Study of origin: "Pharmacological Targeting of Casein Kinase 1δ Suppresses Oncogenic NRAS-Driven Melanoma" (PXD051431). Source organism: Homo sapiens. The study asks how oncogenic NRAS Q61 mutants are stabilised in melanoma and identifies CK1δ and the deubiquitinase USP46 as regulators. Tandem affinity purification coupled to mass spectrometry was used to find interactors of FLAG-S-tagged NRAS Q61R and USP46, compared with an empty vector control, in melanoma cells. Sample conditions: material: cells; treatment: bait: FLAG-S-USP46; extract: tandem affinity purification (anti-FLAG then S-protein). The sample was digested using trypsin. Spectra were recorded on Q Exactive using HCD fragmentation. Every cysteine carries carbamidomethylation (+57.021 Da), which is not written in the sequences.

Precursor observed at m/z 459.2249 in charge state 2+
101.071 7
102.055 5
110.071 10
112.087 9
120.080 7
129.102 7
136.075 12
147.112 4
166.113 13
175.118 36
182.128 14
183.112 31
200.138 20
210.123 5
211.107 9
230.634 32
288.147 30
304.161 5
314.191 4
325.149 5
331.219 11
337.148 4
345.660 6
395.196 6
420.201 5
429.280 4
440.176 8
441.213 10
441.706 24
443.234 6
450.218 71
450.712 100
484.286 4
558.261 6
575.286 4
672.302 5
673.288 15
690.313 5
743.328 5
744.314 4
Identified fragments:
| m/z | ion |
|---|---|
| 175.118 | y1 +R |
| 331.219 | y2 +R |
| 575.286 | y4 +DE |
| 288.147 | y4^2+ |
| 690.313 | y5 +D |
| 345.660 | y5^2+ |
| 395.196 | y6^2+ +V |
| 743.328 | b6 |
| 314.191 | y2-17 |
| 443.234 | y3-17 |
| 558.261 | y4-17 |
| 672.302 | y5-18 |
| 673.288 | y5-17 |
| 337.148 | y5-17^2+ |
| 210.123 | b2-18 |
| 211.107 | b2-17 |
| 325.149 | b3-18 |
| 440.176 | b4-18 |
| 101.071 | a1 |
| 200.138 | a2 |
| 450.218 | precursor-18^2+ |
| 450.712 | precursor-17^2+ |
| 102.055 | imm E |
| 112.087 | imm R-17 |
Sequences that fit: {"QVDDERR": "near certain"}
Explained intensity: 67%
Cleavages seen: 5 of 6
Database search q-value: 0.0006
From protein: Myosin-9 (MYH9, P35579)
Location: 1850-1856
Taxon: Homo sapiens
Neutral mass: 916.435 Da
Residues whose order the peaks leave open: D4-E5